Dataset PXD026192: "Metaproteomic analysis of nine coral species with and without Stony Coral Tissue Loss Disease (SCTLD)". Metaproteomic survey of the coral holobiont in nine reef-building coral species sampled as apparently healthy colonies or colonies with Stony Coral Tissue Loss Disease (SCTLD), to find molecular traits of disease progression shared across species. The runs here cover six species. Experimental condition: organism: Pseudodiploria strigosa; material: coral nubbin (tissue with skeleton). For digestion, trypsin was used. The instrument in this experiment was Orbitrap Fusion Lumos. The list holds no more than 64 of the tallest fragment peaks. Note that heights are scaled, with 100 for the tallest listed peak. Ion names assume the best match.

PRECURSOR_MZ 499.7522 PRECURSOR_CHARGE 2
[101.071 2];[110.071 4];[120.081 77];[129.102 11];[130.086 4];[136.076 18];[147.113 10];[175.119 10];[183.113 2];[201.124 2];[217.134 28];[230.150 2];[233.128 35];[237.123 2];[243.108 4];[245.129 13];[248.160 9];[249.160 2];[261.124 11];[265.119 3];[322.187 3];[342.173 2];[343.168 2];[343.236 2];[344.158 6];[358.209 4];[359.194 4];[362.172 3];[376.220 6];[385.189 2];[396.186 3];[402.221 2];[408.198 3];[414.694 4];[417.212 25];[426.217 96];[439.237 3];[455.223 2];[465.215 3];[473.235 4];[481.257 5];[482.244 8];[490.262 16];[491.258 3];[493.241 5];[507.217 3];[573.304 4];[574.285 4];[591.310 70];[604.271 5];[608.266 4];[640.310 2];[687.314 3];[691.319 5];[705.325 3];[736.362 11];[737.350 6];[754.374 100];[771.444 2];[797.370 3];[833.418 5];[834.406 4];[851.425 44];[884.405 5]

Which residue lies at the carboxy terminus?
Lysine, K.

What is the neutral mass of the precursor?
Mass (neutral) 997.490 Da, computed as (m/z − 1.00728) × 2.

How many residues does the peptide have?
8 residues in total.

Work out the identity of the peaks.
m/z 147.113: y1
m/z 248.160: y2
m/z 376.220: y3
m/z 490.262: y4
m/z 591.310: y5
m/z 754.374: y6
m/z 851.425: y7
m/z 426.217: y7²⁺
m/z 245.129: b2
m/z 129.102: y1-H2O
m/z 130.086: y1-NH3
m/z 230.150: y2-H2O
m/z 358.209: y3-H2O
m/z 359.194: y3-NH3
m/z 473.235: y4-NH3
m/z 237.123: y4-NH3²⁺
m/z 573.304: y5-H2O
m/z 574.285: y5-NH3
m/z 736.362: y6-H2O
m/z 737.350: y6-NH3
m/z 833.418: y7-H2O
m/z 834.406: y7-NH3
m/z 417.212: y7-H2O²⁺
m/z 217.134: a2
m/z 233.128: PY-CO internal
m/z 243.108: NQ internal
m/z 261.124: PY internal
m/z 265.119: YT internal
m/z 344.158: TNQ internal
m/z 362.172: PYT internal
m/z 507.217: YTNQ internal
m/z 604.271: PYTNQ internal
m/z 705.325: PYTNQT internal
m/z 101.071: imm Q
m/z 120.081: imm F
m/z 136.076: imm Y

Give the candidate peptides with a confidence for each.
FPYTNQTK
Conf.: secure

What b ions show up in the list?
b2.

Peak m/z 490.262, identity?
The m/z 490.262 peak is y4, meaning the last 4 residues (NQTK), charge 1+.

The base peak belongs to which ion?
The peak at m/z 754.374 is y6: the last 6 residues (YTNQTK), charge 1+.

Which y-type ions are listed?
y1, y2, y3, y4, y5, y6 and y7.